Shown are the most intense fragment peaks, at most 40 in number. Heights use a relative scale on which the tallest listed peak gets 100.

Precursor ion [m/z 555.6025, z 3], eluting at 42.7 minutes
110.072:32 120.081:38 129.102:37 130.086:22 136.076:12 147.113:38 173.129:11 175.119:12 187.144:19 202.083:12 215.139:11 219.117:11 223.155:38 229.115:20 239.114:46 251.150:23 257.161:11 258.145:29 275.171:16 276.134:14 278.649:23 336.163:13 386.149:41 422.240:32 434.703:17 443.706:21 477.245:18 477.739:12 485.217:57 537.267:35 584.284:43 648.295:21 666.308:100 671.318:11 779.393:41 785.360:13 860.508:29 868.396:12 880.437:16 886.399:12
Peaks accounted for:
* 110.072 = H immonium
* 120.081 = F immonium
* 129.102 = y1-H2O
* 130.086 = y1-NH3
* 147.113 = y1
* 187.144 = int(TL-CO)
* 202.083 = int(SN)
* 215.139 = int(TL)
* 239.114 = b2
* 257.161 = y2-H2O
* 258.145 = y2-NH3
* 275.171 = y2
* 276.134 = int(FQ)
* 336.163 = b6++
* 386.149 = b3
* 422.240 = y3
* 434.703 = b8-H2O++
* 443.706 = b8++
* 485.217 = b4
* 537.267 = y4
* 584.284 = b5
* 648.295 = y5-H2O
* 666.308 = y5
* 671.318 = b6
* 779.393 = y6
* 785.360 = b7
* 868.396 = b8-H2O
* 880.437 = y7
Proposed sequence: THM[Oxidation]VVSNTLEDFQK
Reliability: high, 99%
Mods: oxidation on M3
Formula: C71H113N19O25S
Monoisotopic mass: 1663.7876 Da
Bond coverage: 12 of 13
Source protein: Bifunctional glutamate/proline--tRNA ligase (Eprs1, Q8CGC7)
Residues: 1422-1435
Species: Mus musculus
Precursor neutral mass: 1663.786 Da
Order taken from the database: T1-H2

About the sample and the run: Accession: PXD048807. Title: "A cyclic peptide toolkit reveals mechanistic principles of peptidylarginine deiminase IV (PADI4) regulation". The sample under study is from Mus musculus. The digestion used trypsin. Measured on Q Exactive (HCD).